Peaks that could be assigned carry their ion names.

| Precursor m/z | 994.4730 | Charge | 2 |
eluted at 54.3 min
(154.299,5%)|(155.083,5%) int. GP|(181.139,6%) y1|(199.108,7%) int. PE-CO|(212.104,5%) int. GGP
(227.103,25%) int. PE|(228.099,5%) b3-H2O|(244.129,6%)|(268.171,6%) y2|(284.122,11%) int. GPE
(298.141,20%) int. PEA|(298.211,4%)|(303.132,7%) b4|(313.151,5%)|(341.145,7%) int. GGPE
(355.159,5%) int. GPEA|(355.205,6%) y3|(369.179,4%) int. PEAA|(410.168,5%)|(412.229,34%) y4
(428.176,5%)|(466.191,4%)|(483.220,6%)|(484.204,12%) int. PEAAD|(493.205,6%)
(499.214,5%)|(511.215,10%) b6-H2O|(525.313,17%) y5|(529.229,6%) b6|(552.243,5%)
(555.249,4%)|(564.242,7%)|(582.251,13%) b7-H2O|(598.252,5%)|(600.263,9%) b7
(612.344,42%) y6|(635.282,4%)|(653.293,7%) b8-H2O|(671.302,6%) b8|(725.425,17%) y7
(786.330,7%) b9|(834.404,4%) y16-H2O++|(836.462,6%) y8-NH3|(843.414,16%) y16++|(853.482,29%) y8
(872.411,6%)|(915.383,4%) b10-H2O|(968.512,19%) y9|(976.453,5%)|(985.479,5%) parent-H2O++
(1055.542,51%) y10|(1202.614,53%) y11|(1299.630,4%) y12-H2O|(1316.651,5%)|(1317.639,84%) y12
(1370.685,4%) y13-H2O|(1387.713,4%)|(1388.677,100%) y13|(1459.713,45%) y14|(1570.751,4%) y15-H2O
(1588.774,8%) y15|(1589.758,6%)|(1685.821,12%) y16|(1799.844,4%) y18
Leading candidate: TSGGPEAADFSDQLSLGSSR[+6.0201] [very high, 99%]
Cleavages seen: 17 of 19; Neutral mass: 1986.931 Da; Order taken from the database: T1-S2

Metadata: Organism of origin: Homo sapiens. The study asks how cells tolerate RNA damage caused by the chemotherapeutic nucleoside analogue azacytidine, and identifies RNF25 as a resistance factor and GCN1/GCN2 as mediators of the integrated stress response. Triple-SILAC-labelled HAP1 cells of different genotypes (control AAVS, RNF25, GCN1 or GCN2 knockout) were treated with cytidine or azacytidine for 4 hours. Labels were pooled, and ubiquitylome (diGly) and phosphoproteome enrichments were analysed. SILAC HAP1 lysates (RIPA, 500 mM NaCl, sonication) pooled 1:1:1, acetone precipitated, trypsin digested; diGly antibody or TiO2 enrichment, SCX fractionation, StageTips; nanoLC C18 55 cm, DDA top15 HCD on Orbitrap. Sample details: strain: HAP1; material: cells; dose: 5 µM; time: 4 hours; extract: diGly (ubiquitin remnant) peptide enrichment. Digestion enzyme: trypsin. Instrument: Q Exactive Plus (fragmentation by HCD).